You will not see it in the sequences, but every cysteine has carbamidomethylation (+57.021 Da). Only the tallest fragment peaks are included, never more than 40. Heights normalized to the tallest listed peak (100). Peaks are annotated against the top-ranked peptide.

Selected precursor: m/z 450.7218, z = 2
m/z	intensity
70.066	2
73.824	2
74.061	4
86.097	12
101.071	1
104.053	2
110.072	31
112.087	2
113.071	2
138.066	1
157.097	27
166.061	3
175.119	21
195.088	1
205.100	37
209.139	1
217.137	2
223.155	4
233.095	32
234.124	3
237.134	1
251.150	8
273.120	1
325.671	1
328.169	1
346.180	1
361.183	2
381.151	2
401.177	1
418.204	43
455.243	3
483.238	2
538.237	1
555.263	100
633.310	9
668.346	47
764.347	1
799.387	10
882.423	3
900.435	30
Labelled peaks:
- 74.061: a1
- 86.097: L/I immonium
- 104.053: M immonium
- 110.072: H immonium
- 112.087: R-NH3 immonium
- 175.119: y1
- 195.088: int(HG)
- 205.100: a2
- 223.155: int(LH-CO)
- 233.095: b2
- 251.150: int(LH)
- 273.120: y2-NH3
- 325.671: y6-H2O²⁺
- 328.169: b3-H2O
- 346.180: b3
- 361.183: y3
- 381.151: int(HGAD)
- 401.177: y4-NH3
- 418.204: y4
- 455.243: a4
- 483.238: b4
- 538.237: y5-NH3
- 555.263: y5
- 668.346: y6
- 799.387: y7
- 900.435: parent
Peptide call: TMLHGADR
Posterior probability: 99%
Modifications: none
Backbone bonds with an ion: 6 of 7
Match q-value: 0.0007
Neutral mass: 899.429 Da
Residues whose order the peaks leave open: A6-D7

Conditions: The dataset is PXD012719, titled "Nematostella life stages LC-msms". The specimen is from Nematostella vectensis. The digesting enzyme was trypsin. The experiment used Q Exactive as its mass spectrometer. Fragments with a clear isotope pattern were recalculated as singly charged ions.